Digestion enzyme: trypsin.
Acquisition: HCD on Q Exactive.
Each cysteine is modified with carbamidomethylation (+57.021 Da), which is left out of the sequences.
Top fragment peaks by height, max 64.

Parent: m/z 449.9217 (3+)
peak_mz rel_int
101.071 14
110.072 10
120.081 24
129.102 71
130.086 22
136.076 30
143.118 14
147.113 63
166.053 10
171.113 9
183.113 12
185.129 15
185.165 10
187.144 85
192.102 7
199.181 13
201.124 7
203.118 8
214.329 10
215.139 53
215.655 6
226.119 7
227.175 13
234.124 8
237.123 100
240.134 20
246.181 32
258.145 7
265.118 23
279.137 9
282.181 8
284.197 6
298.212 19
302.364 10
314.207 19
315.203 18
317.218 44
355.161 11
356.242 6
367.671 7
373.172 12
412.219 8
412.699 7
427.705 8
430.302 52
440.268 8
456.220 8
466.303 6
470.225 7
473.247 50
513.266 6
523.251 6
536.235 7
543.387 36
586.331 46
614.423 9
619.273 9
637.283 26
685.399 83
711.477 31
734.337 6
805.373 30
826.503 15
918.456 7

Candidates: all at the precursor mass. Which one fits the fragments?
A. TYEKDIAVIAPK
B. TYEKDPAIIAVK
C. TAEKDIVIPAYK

Answer B: TYEKDPAIIAVK.

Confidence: 99%
Annotation:
147.11: y1
246.18: y2
317.22: y3
430.30: y4
215.66: y4²⁺
543.39: y5
614.42: y6
711.48: y7
356.24: y7²⁺
826.50: y8
265.12: b2
637.28: b5
734.34: b6
367.67: b6²⁺
805.37: b7
918.46: b8
129.10: y1-H2O
130.09: y1-NH3
619.27: b5-H2O
237.12: a2
143.12: int. AV-CO
171.11: int. AV
185.13: int. AI
199.18: int. II-CO
227.18: int. II
240.13: int. EK-H2O
258.15: int. EK
282.18: int. PAI
284.20: int. IAV
298.21: int. AII
355.16: int. EKD-H2O
373.17: int. EKD
412.22: int. KDPA
466.30: int. PAIIA
470.23: int. EKDP
536.24: int. YEKD
136.08: imm(Y)